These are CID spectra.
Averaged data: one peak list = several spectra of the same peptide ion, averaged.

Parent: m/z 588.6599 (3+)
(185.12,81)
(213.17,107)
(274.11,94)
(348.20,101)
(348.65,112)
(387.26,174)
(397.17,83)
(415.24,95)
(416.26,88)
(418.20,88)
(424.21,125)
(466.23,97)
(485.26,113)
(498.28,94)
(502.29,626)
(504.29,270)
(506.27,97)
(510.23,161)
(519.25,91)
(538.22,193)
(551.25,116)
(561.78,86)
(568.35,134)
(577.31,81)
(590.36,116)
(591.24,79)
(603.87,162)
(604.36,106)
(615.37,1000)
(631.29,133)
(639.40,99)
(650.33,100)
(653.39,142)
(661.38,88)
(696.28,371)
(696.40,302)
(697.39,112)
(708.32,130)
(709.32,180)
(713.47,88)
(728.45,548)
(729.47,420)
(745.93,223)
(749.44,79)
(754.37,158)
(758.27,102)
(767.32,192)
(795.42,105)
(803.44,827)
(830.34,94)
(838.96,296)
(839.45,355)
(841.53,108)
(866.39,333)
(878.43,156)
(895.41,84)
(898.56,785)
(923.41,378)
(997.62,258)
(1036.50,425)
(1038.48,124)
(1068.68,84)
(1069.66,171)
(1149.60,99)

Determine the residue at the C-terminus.
Arginine (R).

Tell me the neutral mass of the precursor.
1762.958 Da, from (m/z − 1.00728) × 3.

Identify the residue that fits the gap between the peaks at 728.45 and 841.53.
The spacing of 113.08 matches leucine or isoleucine (L/I), whose residue mass is 113.08.

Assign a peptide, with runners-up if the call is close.
SADVADHAVGLLIDVLR, 0.99

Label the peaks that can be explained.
{"y5": 615.37, "y15^2": 803.44, "y8": 898.56, "y4": 502.29, "y6": 728.45, "b11": 1036.50, "y6+i": 729.47, "b10": 923.41, "b7": 696.28, "y16^2+i": 839.45, "b9": 866.39, "y13^2": 696.40, "y16^2": 838.96, "y9": 997.62, "y14^2": 745.93, "b8": 767.32, "y3": 387.26, "y4-NH3": 485.26, "b7^2": 348.65, "y7": 841.53, "b16^2": 795.42, "a10": 895.41, "y10": 1068.68}